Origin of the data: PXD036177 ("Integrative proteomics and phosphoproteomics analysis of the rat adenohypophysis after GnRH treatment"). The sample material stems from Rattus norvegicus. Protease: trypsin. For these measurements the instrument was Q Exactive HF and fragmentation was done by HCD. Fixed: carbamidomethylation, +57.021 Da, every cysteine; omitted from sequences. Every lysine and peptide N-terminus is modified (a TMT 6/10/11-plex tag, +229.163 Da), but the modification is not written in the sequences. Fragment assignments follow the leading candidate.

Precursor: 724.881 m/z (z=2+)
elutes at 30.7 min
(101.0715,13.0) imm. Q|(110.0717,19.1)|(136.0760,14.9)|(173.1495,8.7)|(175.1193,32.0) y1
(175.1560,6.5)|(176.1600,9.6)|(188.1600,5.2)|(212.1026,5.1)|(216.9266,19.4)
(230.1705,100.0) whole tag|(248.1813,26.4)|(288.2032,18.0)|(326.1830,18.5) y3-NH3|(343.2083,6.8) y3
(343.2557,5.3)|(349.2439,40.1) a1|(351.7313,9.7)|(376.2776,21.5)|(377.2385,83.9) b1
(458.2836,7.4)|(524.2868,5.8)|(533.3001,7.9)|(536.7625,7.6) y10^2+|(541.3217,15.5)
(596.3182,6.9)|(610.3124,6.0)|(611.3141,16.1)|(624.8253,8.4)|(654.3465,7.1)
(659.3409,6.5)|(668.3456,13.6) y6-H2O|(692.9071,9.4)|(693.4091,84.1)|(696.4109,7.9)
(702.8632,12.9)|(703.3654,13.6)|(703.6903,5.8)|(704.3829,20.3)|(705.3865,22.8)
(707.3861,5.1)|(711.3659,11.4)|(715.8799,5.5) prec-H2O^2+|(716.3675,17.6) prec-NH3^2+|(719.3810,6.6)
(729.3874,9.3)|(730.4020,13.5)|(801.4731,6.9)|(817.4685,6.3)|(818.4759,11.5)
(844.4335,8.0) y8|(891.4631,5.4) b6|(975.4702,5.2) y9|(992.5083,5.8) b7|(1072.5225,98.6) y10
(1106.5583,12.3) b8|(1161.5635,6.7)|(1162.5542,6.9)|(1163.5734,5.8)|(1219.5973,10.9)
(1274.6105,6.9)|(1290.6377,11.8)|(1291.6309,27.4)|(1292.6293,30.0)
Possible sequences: {"FPMGTQTNPAR": 0.99}
Modifications: only the fixed ones
Chemical formula: C60[13C]4H102N17[15N]O18S
Calculated monoisotopic mass: 1447.7445 Da
Share of listed intensity explained: 44%
Measured neutral mass: 1447.747 Da
Order taken from the database: G4-Q6, P9-A10